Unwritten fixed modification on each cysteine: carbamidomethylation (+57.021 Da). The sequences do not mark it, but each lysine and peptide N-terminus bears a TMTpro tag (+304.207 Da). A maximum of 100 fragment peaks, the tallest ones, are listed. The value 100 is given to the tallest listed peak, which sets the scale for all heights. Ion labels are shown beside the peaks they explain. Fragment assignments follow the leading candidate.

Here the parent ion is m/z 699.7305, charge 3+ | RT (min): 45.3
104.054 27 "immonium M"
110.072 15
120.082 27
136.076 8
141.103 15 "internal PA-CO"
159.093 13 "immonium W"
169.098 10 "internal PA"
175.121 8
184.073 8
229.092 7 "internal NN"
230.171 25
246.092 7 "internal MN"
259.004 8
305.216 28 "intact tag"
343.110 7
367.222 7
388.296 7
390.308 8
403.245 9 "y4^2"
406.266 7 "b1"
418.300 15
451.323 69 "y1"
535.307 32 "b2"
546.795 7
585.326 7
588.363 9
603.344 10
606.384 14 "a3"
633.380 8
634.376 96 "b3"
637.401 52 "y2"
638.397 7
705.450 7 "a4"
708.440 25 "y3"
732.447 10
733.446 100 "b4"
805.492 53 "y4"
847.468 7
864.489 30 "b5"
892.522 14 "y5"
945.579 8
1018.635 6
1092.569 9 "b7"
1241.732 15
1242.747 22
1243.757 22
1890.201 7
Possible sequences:
#1 TEVVMNNLSPAWK (very strong)
Modifications: only the fixed ones
Formula: C82[13C]14H155N19[15N]4O26S
Calculated mass: 2096.1585 Da
Error: +5.3 ppm
Cleavages seen: 11 of 12
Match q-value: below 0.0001
Protein match: Copine-4 (Cpne4, Q8BLR2)
Taxon: Mus musculus

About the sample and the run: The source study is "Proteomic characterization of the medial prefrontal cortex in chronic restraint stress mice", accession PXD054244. Taxonomy: Mus musculus. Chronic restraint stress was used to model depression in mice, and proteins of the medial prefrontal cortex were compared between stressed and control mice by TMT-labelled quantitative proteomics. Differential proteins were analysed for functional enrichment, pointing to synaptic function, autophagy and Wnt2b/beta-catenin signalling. For digestion, trypsin was used. Instrument = Orbitrap Fusion Lumos.